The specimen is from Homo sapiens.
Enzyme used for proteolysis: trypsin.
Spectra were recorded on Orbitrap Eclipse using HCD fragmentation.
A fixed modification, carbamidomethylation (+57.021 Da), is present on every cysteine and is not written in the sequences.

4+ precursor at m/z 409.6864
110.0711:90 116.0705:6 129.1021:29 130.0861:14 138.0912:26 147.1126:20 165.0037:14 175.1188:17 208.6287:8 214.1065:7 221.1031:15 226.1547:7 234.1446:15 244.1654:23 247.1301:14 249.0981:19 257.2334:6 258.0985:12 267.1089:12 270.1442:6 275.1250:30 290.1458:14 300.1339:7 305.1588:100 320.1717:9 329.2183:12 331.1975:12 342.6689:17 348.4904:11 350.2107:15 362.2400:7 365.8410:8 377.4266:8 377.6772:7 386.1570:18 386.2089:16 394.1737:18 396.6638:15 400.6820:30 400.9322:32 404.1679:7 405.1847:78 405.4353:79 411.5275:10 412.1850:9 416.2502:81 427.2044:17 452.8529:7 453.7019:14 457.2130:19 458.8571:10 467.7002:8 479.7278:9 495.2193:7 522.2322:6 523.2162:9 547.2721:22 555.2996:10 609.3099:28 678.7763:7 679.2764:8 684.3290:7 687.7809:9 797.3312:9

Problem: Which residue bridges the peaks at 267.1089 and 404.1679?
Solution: The residue mass of histidine (H) is 137.0589, which matches the gap of 137.0590.

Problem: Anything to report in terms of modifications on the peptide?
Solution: The answer is no.

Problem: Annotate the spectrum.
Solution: 147.11 = y1 | 244.17 = y2 | 331.20 = y3 | 547.27 = y5 | 684.33 = y6 | 342.67 = y6(2+) | 479.73 = y8(2+) | 365.84 = y9(3+) | 411.53 = y10(3+) | 457.21 = y11(3+) | 377.43 = y12(4+) | 267.11 = b2 | 404.17 = b3 | 129.10 = y1-H2O | 130.09 = y1-NH3 | 226.15 = y2-H2O | 249.10 = b2-H2O | 386.16 = b3-H2O | 523.22 = b4-H2O | 797.33 = b6-H2O | 467.70 = b7-H2O(2+) | 687.78 = b11-H2O(2+) | 405.18 = p-H2O(4+) | 247.13 = int(HH-CO) | 275.13 = int(HH) | 412.19 = int(HHH) | 110.07 = H immonium | 377.68 = y12(4+)+i | 405.44 = p-H2O(4+)+i

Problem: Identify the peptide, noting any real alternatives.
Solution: EHHHHHHHSESPK [99%]